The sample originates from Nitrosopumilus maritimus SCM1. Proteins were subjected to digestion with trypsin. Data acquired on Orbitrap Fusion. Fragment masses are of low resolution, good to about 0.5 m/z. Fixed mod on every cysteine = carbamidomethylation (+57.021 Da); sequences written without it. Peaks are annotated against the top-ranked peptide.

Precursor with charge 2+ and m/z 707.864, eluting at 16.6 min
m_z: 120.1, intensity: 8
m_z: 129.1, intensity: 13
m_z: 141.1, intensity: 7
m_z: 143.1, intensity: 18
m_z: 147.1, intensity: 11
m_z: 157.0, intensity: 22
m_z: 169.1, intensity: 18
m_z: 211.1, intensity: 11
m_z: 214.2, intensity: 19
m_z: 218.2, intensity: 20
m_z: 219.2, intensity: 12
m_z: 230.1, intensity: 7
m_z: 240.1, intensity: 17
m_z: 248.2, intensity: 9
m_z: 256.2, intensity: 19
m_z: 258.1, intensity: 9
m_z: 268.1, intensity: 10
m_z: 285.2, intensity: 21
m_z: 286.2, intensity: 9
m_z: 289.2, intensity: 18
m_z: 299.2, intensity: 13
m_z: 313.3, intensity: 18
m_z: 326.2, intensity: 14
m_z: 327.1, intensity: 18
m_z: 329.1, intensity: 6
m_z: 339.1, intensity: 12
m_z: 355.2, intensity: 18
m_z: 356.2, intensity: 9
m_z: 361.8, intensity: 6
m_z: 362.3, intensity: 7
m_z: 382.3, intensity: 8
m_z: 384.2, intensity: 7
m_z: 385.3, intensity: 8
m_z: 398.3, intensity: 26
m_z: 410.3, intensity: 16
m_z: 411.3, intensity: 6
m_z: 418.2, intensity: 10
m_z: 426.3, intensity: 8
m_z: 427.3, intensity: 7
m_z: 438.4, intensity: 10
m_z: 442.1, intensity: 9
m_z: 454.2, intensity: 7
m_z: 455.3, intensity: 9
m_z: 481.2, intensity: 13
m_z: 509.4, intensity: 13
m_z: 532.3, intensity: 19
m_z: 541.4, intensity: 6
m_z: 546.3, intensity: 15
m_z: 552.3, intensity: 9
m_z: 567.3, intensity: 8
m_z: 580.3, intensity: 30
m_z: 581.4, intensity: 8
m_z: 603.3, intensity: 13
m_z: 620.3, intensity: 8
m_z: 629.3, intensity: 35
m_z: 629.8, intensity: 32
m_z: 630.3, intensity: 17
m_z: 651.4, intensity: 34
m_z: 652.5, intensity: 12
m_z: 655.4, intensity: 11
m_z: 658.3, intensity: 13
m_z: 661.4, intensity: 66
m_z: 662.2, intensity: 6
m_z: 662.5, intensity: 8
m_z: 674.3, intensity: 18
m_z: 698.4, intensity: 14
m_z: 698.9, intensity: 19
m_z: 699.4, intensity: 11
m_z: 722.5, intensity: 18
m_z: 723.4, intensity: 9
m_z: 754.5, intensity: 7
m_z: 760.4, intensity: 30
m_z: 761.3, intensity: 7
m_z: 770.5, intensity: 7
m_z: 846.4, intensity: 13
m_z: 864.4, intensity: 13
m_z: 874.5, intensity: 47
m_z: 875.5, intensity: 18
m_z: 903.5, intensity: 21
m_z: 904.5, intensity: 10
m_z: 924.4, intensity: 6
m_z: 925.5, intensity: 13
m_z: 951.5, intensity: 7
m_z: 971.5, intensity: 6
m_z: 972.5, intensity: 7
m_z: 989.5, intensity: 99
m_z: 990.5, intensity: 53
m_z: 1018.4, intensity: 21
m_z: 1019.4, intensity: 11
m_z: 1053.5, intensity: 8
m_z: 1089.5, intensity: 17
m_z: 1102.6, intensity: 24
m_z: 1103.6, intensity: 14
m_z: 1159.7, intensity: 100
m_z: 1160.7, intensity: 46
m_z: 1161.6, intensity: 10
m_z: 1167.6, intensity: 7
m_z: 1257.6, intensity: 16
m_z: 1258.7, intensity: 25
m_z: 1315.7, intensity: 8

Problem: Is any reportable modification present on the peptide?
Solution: Negative.

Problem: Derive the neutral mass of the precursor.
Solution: Multiplying (m/z − 1.00728) by 2 gives a neutral mass of 1413.713 Da.

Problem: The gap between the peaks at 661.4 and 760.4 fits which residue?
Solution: The two peaks differ by 99.0; this matches valine (V), residue mass 99.1.

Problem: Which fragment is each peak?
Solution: 147.1 y1 | 218.2 y2 | 289.2 y3 | 418.2 y4 | 546.3 y5 | 661.4 y6 | 760.4 y7 | 874.5 y8 | 989.5 y9 | 1102.6 y10 | 1159.7 y11 | 580.3 y11²⁺ | 1258.7 y12 | 629.8 y12²⁺ | 1315.7 y13 | 658.3 y13²⁺ | 157.0 b2 | 256.2 b3 | 313.3 b4 | 426.3 b5 | 541.4 b6 | 655.4 b7 | 754.5 b8 | 971.5 y9-H2O | 972.5 y9-NH3 | 285.2 a4 | 398.3 a5 | 129.1 a2 or y1-H2O | 698.9 p-H2O²⁺ | 761.3 y7 M+1 | 875.5 y8 M+1 | 990.5 y9 M+1 | 1103.6 y10 M+1 | 1160.7 y11 M+1

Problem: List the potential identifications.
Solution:
1) VGVGLDNVDQEAAK | confident, 99%

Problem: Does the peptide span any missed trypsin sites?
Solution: No missed cleavages.

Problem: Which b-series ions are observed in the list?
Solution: b2, b3, b4, b5, b6, b7 and b8.

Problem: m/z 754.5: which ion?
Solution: m/z 754.5 is b8: the first 8 residues (VGVGLDNV), charge 1+.

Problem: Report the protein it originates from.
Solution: D-isomer specific 2-hydroxyacid dehydrogenase NAD-binding (Nmar_1258, A9A1H5), residues 74 to 87.